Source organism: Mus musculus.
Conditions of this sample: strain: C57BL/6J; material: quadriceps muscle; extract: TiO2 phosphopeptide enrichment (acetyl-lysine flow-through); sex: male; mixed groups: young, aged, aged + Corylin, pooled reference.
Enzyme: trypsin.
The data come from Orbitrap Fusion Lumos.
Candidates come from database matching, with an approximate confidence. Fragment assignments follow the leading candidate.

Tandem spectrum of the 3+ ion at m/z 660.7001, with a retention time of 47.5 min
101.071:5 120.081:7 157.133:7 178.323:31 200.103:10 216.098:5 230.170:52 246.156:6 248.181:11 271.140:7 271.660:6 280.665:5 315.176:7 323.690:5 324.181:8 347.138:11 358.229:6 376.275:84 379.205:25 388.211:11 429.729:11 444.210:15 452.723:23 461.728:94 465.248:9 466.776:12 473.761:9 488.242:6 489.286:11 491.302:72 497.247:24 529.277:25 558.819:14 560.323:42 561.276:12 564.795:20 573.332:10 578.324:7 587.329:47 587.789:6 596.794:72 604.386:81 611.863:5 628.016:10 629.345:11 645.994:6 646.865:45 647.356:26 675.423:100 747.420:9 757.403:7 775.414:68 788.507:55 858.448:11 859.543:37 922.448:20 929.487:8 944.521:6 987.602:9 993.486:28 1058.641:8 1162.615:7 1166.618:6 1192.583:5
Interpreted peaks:
376.275  y1 +K[TMT6plex]
491.302  y2 +D
246.156  y2^2
604.386  y3 +L
675.423  y4 +A
788.507  y5 +L
859.543  y6 +A
987.602  y7 +Q
1058.641  y8 +A
489.286  b3 +[TMT6plex]-GTT
560.323  b4 +A
647.356  b5 +S
775.414  b6 +Q
922.448  b7 +M[Oxidation]
993.486  b8 +A
1192.583  b10 +QA
629.345  b5-H2O
757.403  b6-H2O
858.448  b7-CH4SO
929.487  b8-CH4SO
747.420  a6
200.103  AQ internal
216.098  SQ internal
271.140  AQA internal
347.138  QM[Oxidation]A internal
101.071  imm Q
230.170  cleaved tag
Best candidate: [TMT6plex]-GTTASQM[Oxidation]AQALALDK[TMT6plex]
P(correct): 0.99
Chemical formula: C78[13C]8H148N20[15N]2O28S; Calculated mass: 1979.0763 Da; Share of listed intensity explained: 56%; Cleavages seen: 12 of 14; Neutral mass: 1979.078 Da; Order taken from the database: G1-T3